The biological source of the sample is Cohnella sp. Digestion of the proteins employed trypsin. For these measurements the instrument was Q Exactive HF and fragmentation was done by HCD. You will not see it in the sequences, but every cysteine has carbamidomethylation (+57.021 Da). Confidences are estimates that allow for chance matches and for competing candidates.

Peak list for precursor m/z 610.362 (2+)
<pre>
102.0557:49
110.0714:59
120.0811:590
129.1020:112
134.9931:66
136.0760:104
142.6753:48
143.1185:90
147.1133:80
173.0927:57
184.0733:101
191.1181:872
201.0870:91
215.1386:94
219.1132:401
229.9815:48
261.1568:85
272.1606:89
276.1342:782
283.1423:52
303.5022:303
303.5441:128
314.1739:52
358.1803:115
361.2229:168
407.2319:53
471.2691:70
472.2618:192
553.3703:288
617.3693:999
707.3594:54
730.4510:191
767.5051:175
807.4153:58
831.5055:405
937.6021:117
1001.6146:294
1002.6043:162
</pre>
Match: AFGLTIPLM[Oxidation]LK - 99%
Molecular formula: C58H98N12O14S
Cleavages seen: 7 of 10
Precursor neutral mass: 1218.709 Da
Fragment ions: 120.0811 = imm(F), 129.1020 = y1-H2O, 147.1133 = y1, 191.1181 = a2, 215.1386 = int(LT), 219.1132 = b2, 272.1606 = int(GLT), 276.1342 = b3, 358.1803 = int(PLM[Oxidation]), 407.2319 = y3, 472.2618 = b5-H2O, 553.3703 = y5-CH4SO, 617.3693 = y5, 730.4510 = y6, 767.5051 = y7-CH4SO, 831.5055 = y7, 1001.6146 = y9